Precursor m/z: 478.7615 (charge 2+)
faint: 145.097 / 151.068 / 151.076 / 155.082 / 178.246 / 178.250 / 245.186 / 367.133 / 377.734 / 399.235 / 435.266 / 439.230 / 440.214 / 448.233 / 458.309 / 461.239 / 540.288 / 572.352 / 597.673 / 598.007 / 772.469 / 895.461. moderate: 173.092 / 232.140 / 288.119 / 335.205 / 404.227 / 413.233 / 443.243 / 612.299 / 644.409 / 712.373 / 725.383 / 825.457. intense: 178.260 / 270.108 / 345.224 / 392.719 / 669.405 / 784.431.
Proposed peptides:
#1 ATDPNILGR 0.99
Mods: none; Elemental formula: C40H69N13O14; Mass error: -0.3 ppm; Intensity explained: 70%; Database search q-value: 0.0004; From protein: DNA-dependent protein kinase catalytic subunit (PRKDC, P78527); Residues: 4111-4119; Taxon: Homo sapiens; Observed mass: 955.508 Da; Order not fixed by the main ion series: G8-R9
Fragment ions:
a2: 145.097
b2-H2O: 155.082
b2: 173.092
y2: 232.140
b3-H2O: 270.108
b3: 288.119
y6++: 335.205
y3: 345.224
y7++: 392.719
internal-DPNI: 440.214
y8++: 443.243
y4: 458.309
y5: 572.352
b6: 612.299
y6: 669.405
b7: 725.383
y7: 784.431

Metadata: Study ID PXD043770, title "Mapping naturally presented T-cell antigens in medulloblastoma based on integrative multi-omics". Sampled organism(s): Homo sapiens. Conditions of this sample: material: brain tumor tissue; clinical group: medulloblastoma; extract: HLA class I immunoprecipitation (W6/32). Which protease was used? None; the peptides were measured undigested. Run on Orbitrap Fusion Lumos, fragmented with CID.